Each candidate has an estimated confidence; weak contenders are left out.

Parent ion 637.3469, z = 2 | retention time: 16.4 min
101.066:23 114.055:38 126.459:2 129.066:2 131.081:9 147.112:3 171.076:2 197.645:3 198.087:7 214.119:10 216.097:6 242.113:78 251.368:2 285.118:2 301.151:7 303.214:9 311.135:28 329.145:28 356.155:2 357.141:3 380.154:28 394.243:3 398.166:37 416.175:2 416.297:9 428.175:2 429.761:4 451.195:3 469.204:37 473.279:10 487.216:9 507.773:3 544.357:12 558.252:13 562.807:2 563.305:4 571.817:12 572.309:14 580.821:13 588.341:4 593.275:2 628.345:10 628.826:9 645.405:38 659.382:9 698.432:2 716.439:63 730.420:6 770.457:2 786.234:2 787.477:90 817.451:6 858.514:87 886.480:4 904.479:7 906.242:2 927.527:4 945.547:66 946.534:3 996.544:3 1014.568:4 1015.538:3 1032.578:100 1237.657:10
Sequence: (ac)-AQSSAAATQLRK - high
PTMs: acetylation on the N-terminus
Elemental formula: C52H92N18O19
Monoisotopic mass: 1272.6786 Da
Matched intensity: 85%
Cleavages seen: 11 of 11
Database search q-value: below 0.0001
From protein: Ubiquitin-conjugating enzyme E2 2 (SMACR_00799, A0A8S8ZYS3)
Precursor neutral mass: 1272.679 Da
Annotation:
y1	147.112
y2	303.214
y3	416.297
y4	544.357
y5	645.405
y6	716.439
y7	787.477
y7²⁺	394.243
y8	858.514
y8²⁺	429.761
y9	945.547
y9²⁺	473.279
y10	1032.578
y11²⁺	580.821
b1	114.055
b2	242.113
b3	329.145
b4	416.175
b5	487.216
b6	558.252
y6-H2O	698.432
y7-NH3	770.457
y9-H2O	927.527
y10-H2O	1014.568
y11-H2O²⁺	571.817
y11-NH3²⁺	572.309
b3-H2O	311.135
b4-H2O	398.166
b5-H2O	469.204
a2	214.119
a3	301.151
parent-H2O²⁺	628.345
parent-NH3²⁺	628.826
internal QS-H2O	198.087
internal QS	216.097

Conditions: The sample is from Sordaria macrospora. Sample details: strain: R19027 (wild type); genotype: wild type; genome: PRJNA391581; material: mycelium; time: 7 days; medium: BMM liquid medium; method: trypsin digestion, pH 8. The peptides result from digestion with trypsin.